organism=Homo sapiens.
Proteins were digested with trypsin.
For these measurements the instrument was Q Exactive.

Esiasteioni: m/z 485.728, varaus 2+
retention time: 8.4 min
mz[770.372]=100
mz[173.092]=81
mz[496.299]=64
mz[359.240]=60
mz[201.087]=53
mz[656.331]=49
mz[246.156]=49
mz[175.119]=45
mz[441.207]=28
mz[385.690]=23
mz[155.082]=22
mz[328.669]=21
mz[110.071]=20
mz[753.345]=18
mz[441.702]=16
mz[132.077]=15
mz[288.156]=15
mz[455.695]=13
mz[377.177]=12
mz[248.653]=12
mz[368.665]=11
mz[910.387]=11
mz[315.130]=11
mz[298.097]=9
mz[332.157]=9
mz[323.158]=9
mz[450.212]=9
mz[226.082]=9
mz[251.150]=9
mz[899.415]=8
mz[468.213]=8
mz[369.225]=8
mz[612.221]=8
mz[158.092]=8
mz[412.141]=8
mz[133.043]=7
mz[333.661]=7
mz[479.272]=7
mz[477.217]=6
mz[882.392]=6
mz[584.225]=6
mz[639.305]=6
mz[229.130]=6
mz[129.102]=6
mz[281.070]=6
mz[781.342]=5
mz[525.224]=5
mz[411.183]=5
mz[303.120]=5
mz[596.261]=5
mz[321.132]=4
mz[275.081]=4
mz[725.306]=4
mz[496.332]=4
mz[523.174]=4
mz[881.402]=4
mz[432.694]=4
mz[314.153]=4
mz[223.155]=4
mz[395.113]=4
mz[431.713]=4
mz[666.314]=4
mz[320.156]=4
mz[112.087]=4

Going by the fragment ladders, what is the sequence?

Neutral mass 969.441 Da (precursor m/z 485.728, 2+).

The y series is read from the C-terminus and starts from water plus a proton (19.018):
y1 175.119: +156.101 = R
y2 246.156: +71.037 = A
y3 359.240: +113.084 = L/I
y4 496.299: +137.059 = H
y5 656.331: +160.032 = C(+57.02)
y6 770.372: +114.041 = N
y7 899.415: +129.043 = E
The gap from the last y ion to the whole peptide (MH+) is 71.03, which corresponds to A

The b ladder begins at 1.007 (a proton) and is read from the N-terminus:
b2 201.087: +200.080 = maybe A + E; order not shown
b3 315.130: +114.043 = N
b5 612.221: +297.091 = maybe C(+57.02) + H; order not shown
b6 725.306: +113.085 = L/I
The whole peptide (MH+ - H2O) lies 227.13 above the last b ion, matching maybe A + R, or L/I + N, or Q + V; order not shown

Result: AENC(cam)HLAR, 969.445 Da (calculated). The masses do not tell L from I, so that choice is not read from the ladders.

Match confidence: 0.99
Interpreted peaks: 110.071 immonium H, 112.087 immonium R-NH3, 133.043 immonium C(cam), 158.092 y1-NH3, 173.092 a2, 175.119 y1, 201.087 b2, 223.155 internal-HL-CO, 229.130 y2-NH3, 246.156 y2, 248.653 y4(2+), 251.150 internal-HL, 275.081 internal-NC(cam), 298.097 b5-NH3(2+), 315.130 b3, 320.156 y5-NH3(2+), 328.669 y5(2+), 359.240 y3, 377.177 y6-NH3(2+), 385.690 y6(2+), 411.183 internal-C(cam)HL, 412.141 internal-NC(cam)H, 441.207 y7-H2O(2+), 441.702 y7-NH3(2+), 450.212 y7(2+), 477.217 parent-NH3(2+), 479.272 y4-NH3, 496.299 y4, 525.224 internal-NC(cam)HL, 584.225 a5, 612.221 b5, 639.305 y5-NH3, 656.331 y5, 725.306 b6, 753.345 y6-NH3, 770.372 y6, 881.402 y7-H2O, 882.392 y7-NH3, 899.415 y7